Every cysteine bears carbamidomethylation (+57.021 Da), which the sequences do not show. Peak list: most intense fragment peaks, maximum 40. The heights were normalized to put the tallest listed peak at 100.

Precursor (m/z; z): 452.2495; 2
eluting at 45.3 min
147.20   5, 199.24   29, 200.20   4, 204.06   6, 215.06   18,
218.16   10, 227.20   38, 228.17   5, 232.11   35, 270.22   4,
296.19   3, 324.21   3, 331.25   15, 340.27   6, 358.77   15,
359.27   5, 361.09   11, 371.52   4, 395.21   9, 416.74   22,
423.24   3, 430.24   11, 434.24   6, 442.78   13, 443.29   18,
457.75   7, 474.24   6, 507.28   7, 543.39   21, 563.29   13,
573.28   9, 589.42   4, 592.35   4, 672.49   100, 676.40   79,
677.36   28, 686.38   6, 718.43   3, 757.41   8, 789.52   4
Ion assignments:
147.20,y1
204.06,a2
215.06,b2-NH3
218.16,y2
232.11,b2
331.25,y3
361.09,b3
416.74,y7²⁺
430.24,y4
443.29,precursor-H2O²⁺
474.24,b4
543.39,y5
573.28,b5
672.49,y6
686.38,b6
757.41,b7
Leading candidate: ACELVLAK [0.99]
Elemental formula: C39H70N10O12S
Precursor error: -5.6 ppm
Share of listed intensity explained: 50%
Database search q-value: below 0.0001
From protein: Malonyl-CoA:ACP transacylase (MAT) domain-containing protein (AB1Y20_014142, A0AB34IFB6)
Position in protein: 346-353
Organism: Prymnesium parvum
Measured neutral mass: 902.484 Da
Order not shown by the fragments: none

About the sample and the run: Sample species: Prymnesium parvum. Sample details: strain: 12B1; material: lyophilized cell pellet; extract: tryptic peptides (urea/SDS lysate). Enzyme used for proteolysis: trypsin. Mass spectrometer: Orbitrap Fusion. Fragmentation method: CID. Fragment masses are of low resolution, good to about 0.5 m/z.